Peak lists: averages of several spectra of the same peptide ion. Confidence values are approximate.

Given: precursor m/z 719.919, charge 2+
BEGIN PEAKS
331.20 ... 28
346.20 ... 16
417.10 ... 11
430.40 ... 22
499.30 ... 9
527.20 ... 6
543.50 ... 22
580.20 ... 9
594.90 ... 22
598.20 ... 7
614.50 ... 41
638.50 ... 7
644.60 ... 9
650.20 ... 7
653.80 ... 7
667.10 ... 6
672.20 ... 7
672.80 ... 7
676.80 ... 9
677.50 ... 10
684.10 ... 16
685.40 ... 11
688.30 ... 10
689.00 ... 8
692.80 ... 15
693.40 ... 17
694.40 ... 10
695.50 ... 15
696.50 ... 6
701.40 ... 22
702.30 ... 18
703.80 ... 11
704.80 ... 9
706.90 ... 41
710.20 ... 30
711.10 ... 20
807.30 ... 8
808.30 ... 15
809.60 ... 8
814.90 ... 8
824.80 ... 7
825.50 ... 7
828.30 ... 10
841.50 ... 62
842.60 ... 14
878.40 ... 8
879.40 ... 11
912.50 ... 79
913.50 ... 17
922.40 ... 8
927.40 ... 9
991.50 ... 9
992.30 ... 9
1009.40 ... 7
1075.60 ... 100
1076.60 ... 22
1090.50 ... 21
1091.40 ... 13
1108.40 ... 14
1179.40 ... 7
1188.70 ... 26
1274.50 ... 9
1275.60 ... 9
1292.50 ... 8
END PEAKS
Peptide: YSIYANLALVALK
Confidence in the match: 0.99
Alternatives: -
Formula: C69H111N15O18; Theoretical neutral mass: 1437.8232 Da; Protein's organism: Schizosaccharomyces pombe; Order taken from the database: N6-L7
Explained peaks: y10 = 1075.60 | y9 = 912.50 | y8 = 841.50 | y6 = 614.50 | y3 = 331.20 | y11 = 1188.70 | y5 = 543.50 | y4 = 430.40 | y10 iso1 = 1076.60 | y11²⁺ = 594.90 | b10-H2O = 1090.50 | y9 iso1 = 913.50 | b3-H2O = 346.20 | b7-NH3 = 808.30 | y8 iso1 = 842.60 | b10 = 1108.40 | b10-H2O iso1 = 1091.40 | b8-NH3 = 879.40 | a4 = 499.30 | b9-H2O = 991.50 | b5-H2O = 580.20 | y12 or b12-NH3 = 1275.60 | b12 = 1292.50 | b7-H2O = 807.30 | b8-H2O = 878.40 | b11 = 1179.40 | b5 = 598.20 | b9 = 1009.40 | y12²⁺ = 638.50 | b7 = 825.50 | b4 = 527.20

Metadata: The sample comes from Schizosaccharomyces pombe. Fragmentation type: CID. Low-resolution MS/MS; allow 0.5 m/z on fragment masses.